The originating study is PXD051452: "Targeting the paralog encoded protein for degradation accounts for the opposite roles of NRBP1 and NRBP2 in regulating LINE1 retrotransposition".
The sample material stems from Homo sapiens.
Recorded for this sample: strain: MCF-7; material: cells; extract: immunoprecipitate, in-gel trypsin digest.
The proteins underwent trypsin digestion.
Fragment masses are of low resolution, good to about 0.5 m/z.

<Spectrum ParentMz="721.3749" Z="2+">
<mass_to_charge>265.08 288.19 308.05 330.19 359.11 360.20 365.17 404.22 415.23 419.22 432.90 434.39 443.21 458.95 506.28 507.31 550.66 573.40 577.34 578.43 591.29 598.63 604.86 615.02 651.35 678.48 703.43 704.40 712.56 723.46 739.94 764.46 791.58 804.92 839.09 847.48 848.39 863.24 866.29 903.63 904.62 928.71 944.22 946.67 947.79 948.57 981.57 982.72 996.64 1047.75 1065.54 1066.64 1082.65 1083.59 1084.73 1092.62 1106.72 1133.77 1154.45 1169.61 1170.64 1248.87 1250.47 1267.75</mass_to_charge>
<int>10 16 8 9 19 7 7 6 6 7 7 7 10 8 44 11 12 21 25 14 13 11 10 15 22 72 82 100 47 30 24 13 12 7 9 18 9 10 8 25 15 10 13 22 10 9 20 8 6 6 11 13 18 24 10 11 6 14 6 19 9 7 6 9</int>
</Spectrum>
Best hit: GGSASTW(kyn)LTAFALR
Conf.: 0.90
Modifications: oxidation to kynurenine on W7
Precursor mass error: -0.6 ppm
Matched intensity: 41%
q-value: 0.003
Taxon: Homo sapiens
Neutral mass: 1440.735 Da
Order not fixed by the main ion series: G1-A4
Fragment assignments:
* 288.19 = y2
* 360.20 = b5
* 443.21 = b6-H2O
* 506.28 = y4
* 507.31 = y4 isotope
* 577.34 = y5
* 651.35 = b7
* 678.48 = y6
* 712.56 = prec-H2O 2+
* 764.46 = b8
* 791.58 = y7
* 847.48 = b9-H2O
* 848.39 = b9-H2O isotope
* 981.57 = y8
* 982.72 = y8 isotope
* 1065.54 = b11-H2O
* 1082.65 = y9
* 1083.59 = b11
* 1084.73 = b11 isotope
* 1154.45 = b12
* 1169.61 = y10
* 1170.64 = y10 isotope
* 1267.75 = b13